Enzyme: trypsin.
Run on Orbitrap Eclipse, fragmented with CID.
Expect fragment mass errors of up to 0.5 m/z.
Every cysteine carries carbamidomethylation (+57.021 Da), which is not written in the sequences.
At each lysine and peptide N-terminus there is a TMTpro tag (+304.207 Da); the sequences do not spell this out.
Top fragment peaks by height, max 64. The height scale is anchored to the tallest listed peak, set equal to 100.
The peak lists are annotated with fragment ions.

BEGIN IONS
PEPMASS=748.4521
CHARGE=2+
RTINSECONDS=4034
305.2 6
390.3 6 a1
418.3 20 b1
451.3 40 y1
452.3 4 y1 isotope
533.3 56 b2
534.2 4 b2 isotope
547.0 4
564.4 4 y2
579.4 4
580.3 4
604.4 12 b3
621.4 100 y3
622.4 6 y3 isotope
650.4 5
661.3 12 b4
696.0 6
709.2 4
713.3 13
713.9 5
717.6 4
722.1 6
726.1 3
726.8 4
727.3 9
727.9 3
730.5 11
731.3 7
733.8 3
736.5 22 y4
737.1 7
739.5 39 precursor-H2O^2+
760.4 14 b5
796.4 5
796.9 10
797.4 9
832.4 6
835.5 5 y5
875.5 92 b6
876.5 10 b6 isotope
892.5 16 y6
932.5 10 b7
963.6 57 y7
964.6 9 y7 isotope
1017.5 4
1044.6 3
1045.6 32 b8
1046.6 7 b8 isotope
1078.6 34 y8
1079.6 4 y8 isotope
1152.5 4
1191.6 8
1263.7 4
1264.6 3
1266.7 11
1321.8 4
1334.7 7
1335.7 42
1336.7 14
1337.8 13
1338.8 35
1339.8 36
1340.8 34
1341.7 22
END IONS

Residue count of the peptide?
9 residues.

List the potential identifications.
{"IDAGVDGIK": 0.99}

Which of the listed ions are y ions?
y1, y2, y3, y4, y5, y6, y7 and y8.

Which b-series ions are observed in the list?
b1, b2, b3, b4, b5, b6, b7 and b8.

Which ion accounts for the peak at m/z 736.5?
m/z 736.5, ion y4, the last 4 residues (DGIK), charge 1+.